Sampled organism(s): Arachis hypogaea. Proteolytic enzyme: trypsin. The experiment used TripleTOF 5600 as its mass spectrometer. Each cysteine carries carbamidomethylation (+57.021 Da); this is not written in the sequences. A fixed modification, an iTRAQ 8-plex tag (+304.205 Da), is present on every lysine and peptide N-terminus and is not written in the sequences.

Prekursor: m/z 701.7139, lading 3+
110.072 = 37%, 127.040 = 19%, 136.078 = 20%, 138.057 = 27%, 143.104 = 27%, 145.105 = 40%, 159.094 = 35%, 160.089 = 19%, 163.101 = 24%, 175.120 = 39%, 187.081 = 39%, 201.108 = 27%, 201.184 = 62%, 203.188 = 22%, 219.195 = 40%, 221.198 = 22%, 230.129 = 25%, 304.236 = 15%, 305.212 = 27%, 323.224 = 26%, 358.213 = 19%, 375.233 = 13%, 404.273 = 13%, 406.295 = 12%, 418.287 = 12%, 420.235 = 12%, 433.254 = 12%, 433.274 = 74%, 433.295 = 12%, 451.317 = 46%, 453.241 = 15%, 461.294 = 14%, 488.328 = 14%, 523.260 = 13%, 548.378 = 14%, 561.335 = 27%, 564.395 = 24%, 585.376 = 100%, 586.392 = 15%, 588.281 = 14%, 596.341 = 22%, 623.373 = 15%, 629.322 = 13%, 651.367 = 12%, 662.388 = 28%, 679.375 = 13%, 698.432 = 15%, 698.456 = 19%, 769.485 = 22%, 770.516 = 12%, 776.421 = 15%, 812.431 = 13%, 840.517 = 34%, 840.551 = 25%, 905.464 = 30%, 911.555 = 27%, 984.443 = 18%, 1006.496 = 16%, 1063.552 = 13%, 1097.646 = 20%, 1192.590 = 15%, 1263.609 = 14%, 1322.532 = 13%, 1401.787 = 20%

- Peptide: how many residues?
  It contains 17 residues.

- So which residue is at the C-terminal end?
  It is arginine (R).

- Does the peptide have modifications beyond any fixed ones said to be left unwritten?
  No, nothing to report.

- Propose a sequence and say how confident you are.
  QQTNETGEAAAIPITVR
Reliability: 99%

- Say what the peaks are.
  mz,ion
175.120,y1
305.212,intact tag
358.213,y3-NH3
375.233,y3
433.274,b1
488.328,y4
561.335,b2
585.376,y5
662.388,b3
698.456,y6
769.485,y7
776.421,b4
840.517,y8
905.464,b5
911.555,y9
1006.496,b6
1063.552,b7
1097.646,y11
1192.590,b8
1263.609,b9

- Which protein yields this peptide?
  DNA replication licensing factor MCM5 (Ahy_A01g001332, A0A445EN43), residues 2247 to 2263.

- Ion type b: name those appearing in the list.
  b1, b2, b3, b4, b5, b6, b7, b8 and b9.

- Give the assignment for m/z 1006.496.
  The ion observed at m/z 1006.496 is b6. It represents the first 6 residues (QQTNET), charge 1+.

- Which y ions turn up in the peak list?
  y1, y3, y4, y5, y6, y7, y8, y9 and y11.